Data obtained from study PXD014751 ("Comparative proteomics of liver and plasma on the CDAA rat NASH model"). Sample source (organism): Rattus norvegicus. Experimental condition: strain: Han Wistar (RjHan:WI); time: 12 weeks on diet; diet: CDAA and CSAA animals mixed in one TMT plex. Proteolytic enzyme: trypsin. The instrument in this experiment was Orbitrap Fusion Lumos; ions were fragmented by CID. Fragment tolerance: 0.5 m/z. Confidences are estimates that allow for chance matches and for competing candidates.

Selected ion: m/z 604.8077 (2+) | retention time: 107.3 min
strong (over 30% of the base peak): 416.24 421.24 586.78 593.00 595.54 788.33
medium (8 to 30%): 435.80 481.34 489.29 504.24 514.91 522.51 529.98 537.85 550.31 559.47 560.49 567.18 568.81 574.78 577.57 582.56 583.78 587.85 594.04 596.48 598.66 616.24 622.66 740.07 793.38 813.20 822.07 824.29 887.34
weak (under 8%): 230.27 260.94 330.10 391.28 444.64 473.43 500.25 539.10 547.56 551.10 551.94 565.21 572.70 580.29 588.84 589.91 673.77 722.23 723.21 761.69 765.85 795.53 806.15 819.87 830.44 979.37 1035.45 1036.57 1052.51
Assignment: (tmt)-ADAEGDVFR
Est. probability: 98%
Other candidates: none
Modified residues: a TMT 6/10/11-plex tag on the N-terminus; Formula: C49[13C]4H82N13[15N]O18; Calculated monoisotopic mass: 1207.6036 Da; Precursor error: -2.3 ppm; Cleavages seen: 5 of 8; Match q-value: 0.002; Protein: Methylmalonate-semialdehyde/malonate-semialdehyde dehydrogenase [acylating], mitochondrial (Aldh6a1, Q02253); Location: 132-140; Taxon: Rattus norvegicus; Measured neutral mass: 1207.601 Da; Termini: one end was not made by the enzyme
Ion assignments: 416.24 b2, 421.24 y3, 595.54 parent-H2O²⁺, 616.24 b4, 722.23 y6, 788.33 b6, 793.38 y7, 887.34 b7